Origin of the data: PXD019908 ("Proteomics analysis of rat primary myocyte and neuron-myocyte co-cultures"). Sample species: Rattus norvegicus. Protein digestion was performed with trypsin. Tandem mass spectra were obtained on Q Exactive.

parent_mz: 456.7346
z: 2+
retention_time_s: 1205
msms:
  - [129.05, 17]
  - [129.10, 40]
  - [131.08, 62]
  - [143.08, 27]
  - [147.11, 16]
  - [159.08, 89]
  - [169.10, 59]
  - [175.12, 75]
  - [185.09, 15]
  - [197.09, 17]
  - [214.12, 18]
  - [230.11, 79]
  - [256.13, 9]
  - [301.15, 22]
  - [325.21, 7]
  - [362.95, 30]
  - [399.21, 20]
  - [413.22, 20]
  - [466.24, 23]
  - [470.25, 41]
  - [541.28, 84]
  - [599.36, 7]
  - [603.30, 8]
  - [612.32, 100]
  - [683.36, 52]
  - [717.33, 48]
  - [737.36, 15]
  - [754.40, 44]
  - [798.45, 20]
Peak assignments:
m/z 131.08: a2
m/z 143.08: internal AA
m/z 159.08: b2
m/z 175.12: y1
m/z 214.12: internal AAA
m/z 230.11: b3
m/z 301.15: b4
m/z 399.21: y3
m/z 413.22: y9 2+
m/z 470.25: y4
m/z 541.28: y5
m/z 612.32: y6
m/z 683.36: y7
m/z 737.36: y8-NH3
m/z 754.40: y8
Candidates:
1. SAAAAAASHR	0.99
Theoretical neutral mass: 911.4573 Da; Matched intensity: 70%; Source protein: Probable phospholipid-transporting ATPase IIB (Atp9b, D4ABB8); Species: Rattus norvegicus; Precursor neutral mass: 911.455 Da; Stretches of unproven order: S8-H9